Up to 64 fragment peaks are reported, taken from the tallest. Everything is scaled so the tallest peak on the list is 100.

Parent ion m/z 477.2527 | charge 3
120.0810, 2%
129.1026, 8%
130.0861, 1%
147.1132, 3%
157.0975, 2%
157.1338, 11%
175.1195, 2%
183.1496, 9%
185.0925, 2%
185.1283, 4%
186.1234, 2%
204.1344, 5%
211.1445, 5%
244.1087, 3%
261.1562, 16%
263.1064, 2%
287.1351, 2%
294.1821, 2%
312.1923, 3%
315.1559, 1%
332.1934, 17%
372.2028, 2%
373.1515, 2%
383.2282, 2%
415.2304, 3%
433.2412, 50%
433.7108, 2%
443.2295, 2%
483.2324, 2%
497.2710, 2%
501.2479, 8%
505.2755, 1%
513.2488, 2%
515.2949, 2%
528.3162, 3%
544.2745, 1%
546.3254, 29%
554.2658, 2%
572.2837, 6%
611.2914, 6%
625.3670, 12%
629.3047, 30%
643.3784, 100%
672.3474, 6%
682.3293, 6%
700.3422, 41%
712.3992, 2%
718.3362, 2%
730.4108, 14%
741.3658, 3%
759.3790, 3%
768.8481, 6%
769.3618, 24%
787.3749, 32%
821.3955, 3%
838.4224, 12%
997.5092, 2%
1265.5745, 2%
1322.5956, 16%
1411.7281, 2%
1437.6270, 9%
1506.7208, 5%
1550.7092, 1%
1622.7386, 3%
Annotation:
- 147.1132: y(1)
- 204.1344: y(2)
- 261.1562: y(3)
- 332.1934: y(4)
- 433.2412: y(5)
- 546.3254: y(6)
- 643.3784: y(7)
- 730.4108: y(8)
- 186.1234: b(2)
- 372.2028: b(3)
- 501.2479: b(4)
- 572.2837: b(5)
- 629.3047: b(6)
- 315.1559: b(6)++
- 700.3422: b(7)
- 787.3749: b(8)
- 997.5092: b(10)
- 129.1026: y(1)-H2O
- 130.0861: y(1)-NH3
- 415.2304: y(5)-H2O
- 528.3162: y(6)-H2O
- 625.3670: y(7)-H2O
- 712.3992: y(8)-H2O
- 483.2324: b(4)-H2O
- 611.2914: b(6)-H2O
- 682.3293: b(7)-H2O
- 769.3618: b(8)-H2O
- 433.7108: b(9)-H2O++
- 672.3474: a(7)
- 759.3790: a(8)
- 157.0975: SP-CO internal
- 183.1496: PL-CO internal
- 185.0925: SP internal
- 211.1445: PL internal
- 244.1087: GW internal
- 287.1351: AGAS internal
- 294.1821: PLT-H2O internal
- 312.1923: PLT internal
- 373.1515: GWE internal
- 383.2282: PLTA internal
- 497.2710: PLTAGG internal
Candidate: KGWEAGASPLTAGGK (0.99)
Formula: C63H100N18O20; Precursor error: +0.1 ppm; Matched intensity: 83%; Bonds covered: 13 of 14; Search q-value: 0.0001; From protein: Elongation factor 1-beta' (LOC113507643, A0A7E5WZM8); Organism: Trichoplusia ni; Stretches of unproven order: K1-G2

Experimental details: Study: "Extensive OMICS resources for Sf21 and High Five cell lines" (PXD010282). Species in the dataset: Spodoptera frugiperda and Trichoplusia ni. The sample: strain: High Five; material: cells; extract: tryptic peptides, high pH reversed-phase prefractionated; method: MaxQuant Andromeda peak list, HCD FTMS. The proteins underwent trypsin digestion. The peak lists were processed by MaxQuant, which moves fragments of known charge to their 1+ m/z.